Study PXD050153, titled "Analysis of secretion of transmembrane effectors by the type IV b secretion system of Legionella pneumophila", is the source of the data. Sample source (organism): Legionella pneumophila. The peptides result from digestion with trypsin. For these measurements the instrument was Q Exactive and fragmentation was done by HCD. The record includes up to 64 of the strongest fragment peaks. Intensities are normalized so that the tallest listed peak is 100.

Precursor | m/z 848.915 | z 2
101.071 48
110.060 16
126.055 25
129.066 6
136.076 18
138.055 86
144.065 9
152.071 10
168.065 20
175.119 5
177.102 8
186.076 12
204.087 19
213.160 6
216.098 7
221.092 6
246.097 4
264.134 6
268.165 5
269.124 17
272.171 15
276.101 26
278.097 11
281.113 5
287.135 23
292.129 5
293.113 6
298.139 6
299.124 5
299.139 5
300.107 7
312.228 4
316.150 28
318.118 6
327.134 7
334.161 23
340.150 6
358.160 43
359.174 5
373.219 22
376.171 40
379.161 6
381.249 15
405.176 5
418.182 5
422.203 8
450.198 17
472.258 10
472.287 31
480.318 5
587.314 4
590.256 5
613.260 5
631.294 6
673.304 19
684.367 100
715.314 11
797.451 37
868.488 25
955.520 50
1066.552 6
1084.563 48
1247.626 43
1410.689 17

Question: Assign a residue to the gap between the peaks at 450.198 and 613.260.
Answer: The difference is 163.062, which corresponds to tyrosine (Y), residue mass 163.063.

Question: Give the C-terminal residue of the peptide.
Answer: R, arginine.

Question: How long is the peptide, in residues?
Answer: The peptide has 15 residues.

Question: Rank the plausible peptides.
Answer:
* ASQYYESALPDVTPR, probability 99%

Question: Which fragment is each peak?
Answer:
- 175.119: y1
- 272.171: y2
- 373.219: y3
- 472.287: y4
- 587.314: y5
- 684.367: y6
- 797.451: y7
- 868.488: y8
- 955.520: y9
- 1084.563: y10
- 1247.626: y11
- 1410.689: y12
- 287.135: b3
- 450.198: b4
- 613.260: b5
- 1066.552: y10-18
- 269.124: b3-18
- 422.203: a4
- 216.098: internal SQ
- 264.134: internal QY-28
- 292.129: internal QY
- 293.113: internal YE
- 298.139: internal DVT-18
- 299.139: internal YY-28
- 316.150: internal DVT
- 327.134: internal YY
- 379.161: internal SQY
- 101.071: imm(Q)
- 136.076: imm(Y)

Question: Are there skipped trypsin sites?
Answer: Missed sites: 0.

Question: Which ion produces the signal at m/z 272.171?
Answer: The ion at m/z 272.171 is y2, corresponding to the last 2 residues (PR), charge 1+.